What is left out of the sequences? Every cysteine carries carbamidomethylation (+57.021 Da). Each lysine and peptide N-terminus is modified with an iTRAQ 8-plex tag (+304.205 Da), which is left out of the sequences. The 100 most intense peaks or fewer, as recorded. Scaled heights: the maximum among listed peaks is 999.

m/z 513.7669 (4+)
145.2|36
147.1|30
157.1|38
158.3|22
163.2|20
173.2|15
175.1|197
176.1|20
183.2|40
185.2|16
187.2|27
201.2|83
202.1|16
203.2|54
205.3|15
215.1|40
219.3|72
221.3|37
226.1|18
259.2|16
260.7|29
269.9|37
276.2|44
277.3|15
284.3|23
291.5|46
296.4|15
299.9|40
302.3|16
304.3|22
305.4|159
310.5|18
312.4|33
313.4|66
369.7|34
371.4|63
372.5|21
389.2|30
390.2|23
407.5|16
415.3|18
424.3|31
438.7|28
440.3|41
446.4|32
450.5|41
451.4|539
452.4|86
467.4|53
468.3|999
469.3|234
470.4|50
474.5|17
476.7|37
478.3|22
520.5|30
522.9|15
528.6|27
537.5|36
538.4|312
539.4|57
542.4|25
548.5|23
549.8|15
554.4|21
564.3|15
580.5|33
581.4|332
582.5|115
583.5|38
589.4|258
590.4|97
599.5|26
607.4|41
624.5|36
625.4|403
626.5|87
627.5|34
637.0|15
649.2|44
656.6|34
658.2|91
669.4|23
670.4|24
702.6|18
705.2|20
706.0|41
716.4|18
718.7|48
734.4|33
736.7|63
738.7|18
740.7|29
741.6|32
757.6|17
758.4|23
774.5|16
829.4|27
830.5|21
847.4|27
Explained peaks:
y1: 451.4
y2: 538.4
y3: 625.4
b1: 468.3
b2: 581.4
b8 2+: 658.2
y1 isotope: 452.4
b1 isotope: 469.3
y2 isotope: 539.4
b2 isotope: 582.5
y3 isotope: 626.5
Peptide: YICDNQDTISSK
Confidence in the match: fairly high
Alternatives: none close
Modifications: only the fixed ones
Molecular formula: C73[13C]14H142N22[15N]2O30S
Calculated mass: 2051.0455 Da
Share of listed intensity explained: 50%
Bond coverage: 6 of 11
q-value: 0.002
Source protein: Albumin (ALB, P02769)
Measured neutral mass: 2051.038 Da
Residues the ladder does not order: C3-T8

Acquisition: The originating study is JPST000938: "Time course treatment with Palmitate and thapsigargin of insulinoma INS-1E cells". Derived from Rattus rattus. Experimental condition: material: INS-1E insulinoma cells; strain: INS-1E. The protease here was trypsin. MS instrument: LTQ Orbitrap Velos | fragmentation: CID. Fragment tolerance: 0.5 m/z.